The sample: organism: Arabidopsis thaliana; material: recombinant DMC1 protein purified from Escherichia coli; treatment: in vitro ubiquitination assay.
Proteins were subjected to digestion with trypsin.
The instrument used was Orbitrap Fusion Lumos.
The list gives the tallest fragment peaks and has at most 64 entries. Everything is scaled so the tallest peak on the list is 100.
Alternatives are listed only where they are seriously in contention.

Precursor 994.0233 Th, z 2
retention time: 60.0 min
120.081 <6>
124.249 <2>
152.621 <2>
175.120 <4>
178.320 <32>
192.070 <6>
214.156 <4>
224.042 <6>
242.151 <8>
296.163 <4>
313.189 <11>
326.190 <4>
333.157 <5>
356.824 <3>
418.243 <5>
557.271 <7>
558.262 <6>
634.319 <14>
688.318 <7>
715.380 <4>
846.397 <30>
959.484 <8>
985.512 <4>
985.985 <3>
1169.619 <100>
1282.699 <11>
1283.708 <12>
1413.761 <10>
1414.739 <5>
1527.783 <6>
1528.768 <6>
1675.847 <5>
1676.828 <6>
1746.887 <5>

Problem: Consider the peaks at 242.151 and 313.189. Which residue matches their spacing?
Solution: The gap is 71.038, which matches alanine (A), residue mass 71.037.

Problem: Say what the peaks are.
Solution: 120.08 is Imm-F, 175.12 is y1, 214.16 is a2, 242.15 is b2, 296.16 is b3-17, 313.19 is b3, 333.16 is int. AFN, 418.24 is y4, 557.27 is b5-17, 634.32 is y6, 688.32 is b6-17, 846.40 is y8, 959.48 is y9, 985.51 is precursor-17^2, 1169.62 is y11, 1282.70 is y12, 1283.71 is y12+i, 1527.78 is y14

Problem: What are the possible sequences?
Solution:
* QLAFNMLPLLPDSEGSVR | 0.99

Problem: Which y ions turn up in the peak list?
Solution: y1, y4, y6, y8, y9, y11, y12 and y14.

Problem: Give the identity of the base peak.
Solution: m/z 1169.619: y11, the last 11 residues (PLLPDSEGSVR), charge 1+.

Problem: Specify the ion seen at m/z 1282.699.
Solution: m/z 1282.699 is identified as y12, representing the last 12 residues (LPLLPDSEGSVR), charge 1+.

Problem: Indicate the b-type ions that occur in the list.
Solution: b2 and b3.